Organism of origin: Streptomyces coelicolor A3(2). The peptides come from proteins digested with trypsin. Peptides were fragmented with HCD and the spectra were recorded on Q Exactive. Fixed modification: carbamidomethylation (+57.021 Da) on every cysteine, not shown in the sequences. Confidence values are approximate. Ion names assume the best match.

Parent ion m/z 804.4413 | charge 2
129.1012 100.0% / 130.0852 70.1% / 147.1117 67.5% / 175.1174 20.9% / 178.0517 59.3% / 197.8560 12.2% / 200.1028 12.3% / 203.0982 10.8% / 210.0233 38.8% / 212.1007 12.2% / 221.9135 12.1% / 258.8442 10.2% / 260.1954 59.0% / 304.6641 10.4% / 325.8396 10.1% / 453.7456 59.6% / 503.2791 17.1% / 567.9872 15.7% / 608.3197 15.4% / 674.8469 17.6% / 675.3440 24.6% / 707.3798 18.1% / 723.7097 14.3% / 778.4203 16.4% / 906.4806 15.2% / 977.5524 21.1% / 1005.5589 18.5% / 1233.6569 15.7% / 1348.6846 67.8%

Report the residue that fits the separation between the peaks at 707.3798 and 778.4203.
The residue matching the gap of 71.0405 is alanine (A), residue mass 71.0371.

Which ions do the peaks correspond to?
y1 147.1117, y2 260.1954, b5 608.3197, b6 707.3798, b7 778.4203, b8 906.4806, b8^2 453.7456, b9 1005.5589, b9^2 503.2791, b11 1233.6569, b12 1348.6846, b12^2 674.8469, y1-H2O 129.1012, y1-NH3 130.0852, a9 977.5524, internal-AQ 200.1028, b12^2 isotope 675.3440

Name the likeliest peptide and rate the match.
SNRHIVAQVIDDIK (prob. 99%)

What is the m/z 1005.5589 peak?
What appears at m/z 1005.5589 is b9, namely the first 9 residues (SNRHIVAQV), charge 1+.